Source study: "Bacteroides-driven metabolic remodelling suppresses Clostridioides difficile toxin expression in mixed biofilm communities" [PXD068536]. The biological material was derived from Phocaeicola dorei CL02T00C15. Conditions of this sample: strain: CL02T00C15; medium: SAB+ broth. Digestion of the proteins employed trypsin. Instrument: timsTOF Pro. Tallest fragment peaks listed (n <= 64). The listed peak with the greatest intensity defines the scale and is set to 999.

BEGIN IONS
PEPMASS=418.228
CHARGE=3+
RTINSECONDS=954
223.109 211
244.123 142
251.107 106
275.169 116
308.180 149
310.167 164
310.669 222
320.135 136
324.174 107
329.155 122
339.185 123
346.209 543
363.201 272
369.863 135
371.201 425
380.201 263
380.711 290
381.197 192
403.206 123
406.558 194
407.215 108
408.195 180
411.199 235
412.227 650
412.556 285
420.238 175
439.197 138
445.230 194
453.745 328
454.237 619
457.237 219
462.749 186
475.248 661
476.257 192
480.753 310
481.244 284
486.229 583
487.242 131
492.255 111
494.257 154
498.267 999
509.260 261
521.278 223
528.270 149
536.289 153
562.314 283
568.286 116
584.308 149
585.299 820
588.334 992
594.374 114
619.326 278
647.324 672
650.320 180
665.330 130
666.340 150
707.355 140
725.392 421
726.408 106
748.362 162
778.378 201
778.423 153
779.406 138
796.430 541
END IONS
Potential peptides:
- EKAQAHIEAGAK | 99%
Protein: NAD-dependent glyceraldehyde-3-phosphate dehydrogenase (gap, A0AB35CA05); Location: 105-116; Organism: Phocaeicola dorei; Precursor neutral mass: 1251.662 Da; Order not shown by the fragments: G10-K12
Annotation:
275.169	y3
346.209	y4
475.248	y5
588.334	y6
725.392	y7
363.201	y7++
796.430	y8
462.749	y9++
498.267	y10++
562.314	y11++
457.237	b4
528.270	b5
665.330	b6
778.423	b7
454.237	b8++
779.406	y8-NH3
453.745	y9-H2O++
647.324	b6-H2O
380.711	b7-H2O++
381.197	b7-NH3++
445.230	b8-H2O++
480.753	b9-H2O++
481.244	b9-NH3++
509.260	b10-H2O++
412.227	p-H2O+++
412.556	p-NH3+++